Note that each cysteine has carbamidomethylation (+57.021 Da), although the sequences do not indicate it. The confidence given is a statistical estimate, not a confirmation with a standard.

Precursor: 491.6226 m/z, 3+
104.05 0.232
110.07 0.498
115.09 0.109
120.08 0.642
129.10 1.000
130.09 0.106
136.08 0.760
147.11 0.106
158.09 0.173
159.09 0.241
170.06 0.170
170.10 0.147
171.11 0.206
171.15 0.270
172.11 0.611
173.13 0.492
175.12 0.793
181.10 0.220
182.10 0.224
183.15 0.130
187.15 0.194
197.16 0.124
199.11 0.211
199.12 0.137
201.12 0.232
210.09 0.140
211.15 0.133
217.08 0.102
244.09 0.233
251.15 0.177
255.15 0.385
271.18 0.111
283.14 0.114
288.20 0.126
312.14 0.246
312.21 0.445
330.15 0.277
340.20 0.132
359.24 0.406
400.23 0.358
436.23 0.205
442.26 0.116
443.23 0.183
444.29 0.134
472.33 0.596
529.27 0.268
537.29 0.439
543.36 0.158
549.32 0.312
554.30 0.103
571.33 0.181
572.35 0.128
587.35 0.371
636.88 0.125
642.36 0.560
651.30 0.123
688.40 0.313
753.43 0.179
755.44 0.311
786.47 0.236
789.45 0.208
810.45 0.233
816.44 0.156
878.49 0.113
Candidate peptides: {"KLPTMLTTDIALR": "near certain"}
Calculated monoisotopic mass: 1471.8432 Da
Bond coverage: 8 of 12
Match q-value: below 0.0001
Protein match: Catalase-peroxidase (katG, Q8X182)
Residues: 381-393
Organism: Neurospora crassa
Marked peaks: y1 175.12 | y4 472.33 | y3 359.24 | y5 587.35 | y6 688.40 | internal-PTM 330.15 | internal-PTM-H2O 312.14 | imm M 104.05 | y7 789.45 | internal-LPTM 443.23 | b5 571.33 | y1-NH3 158.09 | y2 288.20 | y2-NH3 271.18 | b5-NH3 554.30

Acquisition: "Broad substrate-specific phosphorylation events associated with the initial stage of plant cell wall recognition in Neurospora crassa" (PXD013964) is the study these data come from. The sample was obtained from Neurospora crassa. The sample: strain: FGSC 2489; genotype: wild type; medium: Vogel's salts, pre-grown on 2% sucrose; treatment: D-galacturonic acid + L-rhamnose; dose: 1 mM each; time: 2 minute. The proteins were cleaved with trypsin. Acquisition instrument: Q Exactive.